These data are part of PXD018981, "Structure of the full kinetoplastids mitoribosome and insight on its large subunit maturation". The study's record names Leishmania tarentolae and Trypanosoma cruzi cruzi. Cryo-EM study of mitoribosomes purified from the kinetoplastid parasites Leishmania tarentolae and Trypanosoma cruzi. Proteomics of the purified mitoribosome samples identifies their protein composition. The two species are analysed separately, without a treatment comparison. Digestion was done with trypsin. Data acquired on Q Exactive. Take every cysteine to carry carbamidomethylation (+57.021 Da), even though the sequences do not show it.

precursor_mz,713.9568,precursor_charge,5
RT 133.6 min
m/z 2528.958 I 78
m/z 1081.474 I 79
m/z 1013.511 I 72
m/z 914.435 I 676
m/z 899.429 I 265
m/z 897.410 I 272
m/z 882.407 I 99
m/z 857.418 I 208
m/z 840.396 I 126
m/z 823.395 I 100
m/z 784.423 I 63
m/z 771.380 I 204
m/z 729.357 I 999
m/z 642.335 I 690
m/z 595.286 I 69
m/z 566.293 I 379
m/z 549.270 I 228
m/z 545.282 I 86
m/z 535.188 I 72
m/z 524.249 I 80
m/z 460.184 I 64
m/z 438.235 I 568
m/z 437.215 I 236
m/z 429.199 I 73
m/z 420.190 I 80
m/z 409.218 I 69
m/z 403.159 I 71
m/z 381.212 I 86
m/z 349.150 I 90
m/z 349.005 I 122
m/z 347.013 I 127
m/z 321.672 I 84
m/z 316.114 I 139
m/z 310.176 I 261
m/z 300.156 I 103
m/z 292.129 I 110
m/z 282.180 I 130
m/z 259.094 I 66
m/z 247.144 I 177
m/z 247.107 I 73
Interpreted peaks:
* 247.144 = internal-VF
* 259.094 = internal-EE
* 292.129 = internal-QY
* 300.156 = b3
* 310.176 = y2
* 316.114 = internal-GEE
* 349.150 = internal-GQY
* 381.212 = y3
* 409.218 = a4
* 420.190 = internal-QYQ
* 429.199 = internal-ALDE
* 437.215 = b4
* 438.235 = y4
* 524.249 = b5
* 549.270 = y5-NH3
* 566.293 = y5
* 595.286 = b6
* 729.357 = y6
* 823.395 = b8
* 840.396 = y7-NH3
* 857.418 = y7
* 897.410 = y8-NH3
* 914.435 = y8
* 1013.511 = y9
* 1081.474 = b10
Matches: {"DAIHSALDEELARDDKVFVIGEEVGQYQGAYK": 0.90}
PTMs: none
Chemical formula: C157H241N41O54
Calculated monoisotopic mass: 3564.7373 Da
Mass error: +2.9 ppm
Bond coverage: 14 of 31
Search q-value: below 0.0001
From protein: Pyruvate dehydrogenase E1 component subunit beta (LtaPh_2518000, A0A640KP99)
Location: 29-60
Protein's organism: Leishmania tarentolae
Neutral mass: 3564.748 Da
Residues whose order the peaks leave open: D1-I3, L7-D8, L11-E23, Y31-K32